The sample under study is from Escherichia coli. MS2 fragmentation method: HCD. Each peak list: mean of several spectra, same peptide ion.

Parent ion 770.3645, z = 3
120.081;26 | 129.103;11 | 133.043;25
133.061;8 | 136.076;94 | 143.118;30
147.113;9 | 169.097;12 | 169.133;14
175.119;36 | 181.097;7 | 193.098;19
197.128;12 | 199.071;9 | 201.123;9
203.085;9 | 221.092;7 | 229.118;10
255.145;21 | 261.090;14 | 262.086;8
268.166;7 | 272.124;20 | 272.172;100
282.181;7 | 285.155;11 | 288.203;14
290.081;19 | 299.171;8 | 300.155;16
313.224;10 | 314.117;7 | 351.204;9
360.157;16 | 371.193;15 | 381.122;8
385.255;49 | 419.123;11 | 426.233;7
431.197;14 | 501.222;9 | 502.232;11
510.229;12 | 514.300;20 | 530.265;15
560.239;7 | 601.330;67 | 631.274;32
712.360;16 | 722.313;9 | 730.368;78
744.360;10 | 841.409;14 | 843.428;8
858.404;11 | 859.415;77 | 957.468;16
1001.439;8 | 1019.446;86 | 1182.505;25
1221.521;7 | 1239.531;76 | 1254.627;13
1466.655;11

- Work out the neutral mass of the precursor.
  First m/z − 1.00728, then × 3: 2308.072 Da.

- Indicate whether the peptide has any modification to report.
  Yes, the peptide has carbamidomethylation on C14.

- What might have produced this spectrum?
  1. VAEAMEVLGGIGYC[Carbamidomethyl]EESELPR (99%)

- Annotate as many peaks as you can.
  {"immonium C(cam)": 133.043, "immonium Y": 136.076, "a(2)": 143.118, "y(1)": 175.119, "internal GY-CO": 193.098, "internal EV-CO": 201.123, "internal AM": 203.085, "internal GY": 221.092, "internal EV": 229.118, "y(2)-NH3": 255.145, "internal ME": 261.090, "internal C[Carbamidomethyl]E-CO": 262.086, "internal AEA": 272.124, "y(2)": 272.172, "internal GGIG": 285.155, "internal C[Carbamidomethyl]E": 290.081, "b(3)": 300.155, "internal MEV": 360.157, "b(4)": 371.193, "internal GYC[Carbamidomethyl]": 381.122, "y(3)": 385.255, "internal C[Carbamidomethyl]EE": 419.123, "internal AMEV": 431.197, "y(8)-H2O²⁺": 501.222, "b(5)": 502.232, "y(8)²⁺": 510.229, "y(4)": 514.300, "y(5)": 601.330, "b(6)": 631.274, "y(7)-H2O": 841.409, "b(8)": 843.428, "y(7)": 859.415, "b(10)": 957.468, "y(8)-H2O": 1001.439, "y(8)": 1019.446, "y(9)": 1182.505, "y(10)-H2O": 1221.521, "y(10)": 1239.531, "y(13)": 1466.655}